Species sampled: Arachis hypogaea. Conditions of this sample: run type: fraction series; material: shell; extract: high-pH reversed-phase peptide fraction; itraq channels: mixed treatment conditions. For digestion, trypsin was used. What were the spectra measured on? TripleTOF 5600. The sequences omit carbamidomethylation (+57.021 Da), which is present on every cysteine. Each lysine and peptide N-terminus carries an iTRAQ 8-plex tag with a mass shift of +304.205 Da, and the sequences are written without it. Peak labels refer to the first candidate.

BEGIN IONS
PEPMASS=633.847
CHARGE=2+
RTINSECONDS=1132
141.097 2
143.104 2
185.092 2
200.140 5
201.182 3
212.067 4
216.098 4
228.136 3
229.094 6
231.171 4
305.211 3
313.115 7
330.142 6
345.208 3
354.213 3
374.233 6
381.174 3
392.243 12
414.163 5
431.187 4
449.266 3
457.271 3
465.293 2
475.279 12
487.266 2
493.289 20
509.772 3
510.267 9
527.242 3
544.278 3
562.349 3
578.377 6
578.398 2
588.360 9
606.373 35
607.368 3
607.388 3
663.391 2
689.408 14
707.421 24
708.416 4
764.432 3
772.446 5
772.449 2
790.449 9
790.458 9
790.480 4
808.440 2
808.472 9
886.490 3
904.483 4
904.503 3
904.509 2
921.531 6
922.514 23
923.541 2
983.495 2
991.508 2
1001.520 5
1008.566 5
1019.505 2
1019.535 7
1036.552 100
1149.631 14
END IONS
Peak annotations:
- y2 +IV, 231.171
- y3 +N, 345.208
- b1 +S, 392.243
- b2 +T, 493.289
- b3 +L, 606.373
- b4 +T, 707.421
- b5 +T, 808.472
- b6 +N, 922.514
- b7 +N, 1036.552
- b8 +I, 1149.631
- b2-H2O, 475.279
- b3-H2O, 588.360
- b4-H2O, 689.408
- b5-H2O, 790.458
- b6-H2O, 904.503
- b7-NH3, 1019.535
- a2, 465.293
- a3, 578.377
- a7, 1008.566
- int. NI-CO, 200.140
- int. TN, 216.098
- int. NI, 228.136
- int. NN, 229.094
- int. TNN, 330.142
- int. TTNN, 431.187
- whole tag, 305.211
- b3 13C, 607.368
- b4 13C, 708.416
Possible peptides:
1. STLTTNNIV (prob. 99%)
Chemical formula: C47[13C]7H95N14[15N]O19; Theoretical neutral mass: 1265.7134 Da; Explained intensity: 73%; Measured neutral mass: 1265.679 Da